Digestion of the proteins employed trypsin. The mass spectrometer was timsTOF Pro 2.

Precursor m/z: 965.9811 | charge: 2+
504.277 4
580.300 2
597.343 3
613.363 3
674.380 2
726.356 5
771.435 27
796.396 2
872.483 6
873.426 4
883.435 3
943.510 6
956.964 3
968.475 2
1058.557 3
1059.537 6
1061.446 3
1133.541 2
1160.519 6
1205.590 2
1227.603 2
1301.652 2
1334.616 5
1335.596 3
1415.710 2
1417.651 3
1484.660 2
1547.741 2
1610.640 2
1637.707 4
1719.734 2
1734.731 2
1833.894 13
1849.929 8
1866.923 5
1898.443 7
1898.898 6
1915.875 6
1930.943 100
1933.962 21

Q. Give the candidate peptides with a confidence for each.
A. VGQVNVEM(ox)DATPGIDLTR 99%

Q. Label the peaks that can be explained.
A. y4 = 504.277; b6-NH3 = 580.300; b6 = 597.343; y6 = 674.380; y7 = 771.435; y8 = 872.483; b8 = 873.426; y9 = 943.510; prec-H2O(2+) = 956.964; y10 = 1058.557; b11 = 1160.519; y11 = 1205.590; y12 = 1334.616; y13-H2O = 1415.710; y14 = 1547.741; prec = 1930.943

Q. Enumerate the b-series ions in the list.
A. b6, b8 and b11.

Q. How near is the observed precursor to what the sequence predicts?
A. The m/z calculates to 965.9806, so the error is +0.5 ppm.

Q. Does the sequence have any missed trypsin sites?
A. It has none.

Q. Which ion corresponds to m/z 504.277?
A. m/z 504.277 is identified as y4, representing the last 4 residues (DLTR), charge 1+.